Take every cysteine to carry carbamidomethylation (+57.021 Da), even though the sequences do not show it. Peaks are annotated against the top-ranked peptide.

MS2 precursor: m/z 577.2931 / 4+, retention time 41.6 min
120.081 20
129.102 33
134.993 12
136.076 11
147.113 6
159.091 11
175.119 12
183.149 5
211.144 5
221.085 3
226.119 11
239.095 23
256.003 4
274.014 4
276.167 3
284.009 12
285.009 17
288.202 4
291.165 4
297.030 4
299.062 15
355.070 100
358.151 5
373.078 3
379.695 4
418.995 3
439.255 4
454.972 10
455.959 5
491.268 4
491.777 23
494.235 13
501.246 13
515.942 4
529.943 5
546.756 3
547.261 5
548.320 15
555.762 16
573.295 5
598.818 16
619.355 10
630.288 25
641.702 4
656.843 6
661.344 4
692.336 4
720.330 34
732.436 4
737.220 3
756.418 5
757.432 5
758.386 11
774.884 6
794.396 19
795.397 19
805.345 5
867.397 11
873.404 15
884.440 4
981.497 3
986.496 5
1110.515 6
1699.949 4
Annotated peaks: 120.081 imm F, 136.076 imm Y, 175.119 y1+, 379.695 y5++, 439.255 internal DPLI, 494.235 b4+, 501.246 y3+, 546.756 b9-H2O++, 555.762 b9++, 598.818 y9++, 630.288 y4+, 692.336 a6+, 720.330 b6+, 758.386 y5+, 774.884 b13++, 867.397 b7+, 873.404 y6+, 986.496 y7+, 1110.515 b9+
Proposed peptides: {"SRYSPEFKDPLIDKEYYR": 0.99}
PTMs: none
Elemental formula: C106H156N26O32
Theoretical neutral mass: 2305.1379 Da
Precursor error: +2.3 ppm
Bond coverage: 10 of 17
Organism: Homo sapiens
Neutral mass: 2305.143 Da
Stretches of unproven order: S1-S4, P5-E6, K8-D9, P10-L11

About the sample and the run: Species of origin: Homo sapiens. Note that fragmentation was by HCD.